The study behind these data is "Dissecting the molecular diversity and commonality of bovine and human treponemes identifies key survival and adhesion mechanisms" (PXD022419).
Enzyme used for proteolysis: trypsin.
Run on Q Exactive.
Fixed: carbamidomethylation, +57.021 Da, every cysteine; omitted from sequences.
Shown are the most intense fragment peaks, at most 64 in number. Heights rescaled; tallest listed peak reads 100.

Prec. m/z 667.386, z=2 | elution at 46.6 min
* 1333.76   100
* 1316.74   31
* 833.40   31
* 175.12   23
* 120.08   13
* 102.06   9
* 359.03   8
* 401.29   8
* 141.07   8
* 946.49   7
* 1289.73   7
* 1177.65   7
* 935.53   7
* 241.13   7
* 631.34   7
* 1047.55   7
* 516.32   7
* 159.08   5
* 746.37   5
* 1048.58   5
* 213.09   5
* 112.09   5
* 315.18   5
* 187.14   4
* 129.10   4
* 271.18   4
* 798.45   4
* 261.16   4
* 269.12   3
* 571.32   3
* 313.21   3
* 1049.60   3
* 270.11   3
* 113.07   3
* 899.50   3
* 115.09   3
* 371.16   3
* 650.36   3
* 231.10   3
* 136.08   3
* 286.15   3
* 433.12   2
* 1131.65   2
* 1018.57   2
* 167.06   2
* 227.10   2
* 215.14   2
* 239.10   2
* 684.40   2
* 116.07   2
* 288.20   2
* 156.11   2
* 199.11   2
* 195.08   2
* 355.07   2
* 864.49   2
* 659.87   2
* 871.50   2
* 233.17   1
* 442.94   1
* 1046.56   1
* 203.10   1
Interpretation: REIATINTFLR
Certainty: 99%
Next best: n/a
Chemical formula: C59H100N18O17
Matched intensity: 48%
Protein match: Large ribosomal subunit protein uL29 (rpmC, A0A0B7GXN8)
Location: 48-58
Precursor neutral mass: 1332.757 Da
Order taken from the database: none
Assignments:
| m/z | ion |
|---|---|
| 102.06 | imm. E |
| 112.09 | imm. R-NH3 |
| 120.08 | imm. F |
| 175.12 | y(1) |
| 269.12 | b(2)-NH3 |
| 271.18 | y(2)-NH3 |
| 286.15 | b(2) |
| 288.20 | y(2) |
| 571.32 | b(5) |
| 650.36 | y(5) |
| 684.40 | b(6) |
| 798.45 | b(7) |
| 864.49 | y(7) |
| 871.50 | a(8) |
| 899.50 | b(8) |
| 935.53 | y(8) |
| 1018.57 | a(9) |
| 1046.56 | b(9) |
| 1177.65 | y(10) |
| 1333.76 | p |
Probable co-eluting peptide: GTETLSDDDLLR [z=2] - b(2) 159.08, y(3) 401.29, y(4) 516.32, y(5) 631.34, y(6) 746.37, y(7) 833.40, y(8) 946.49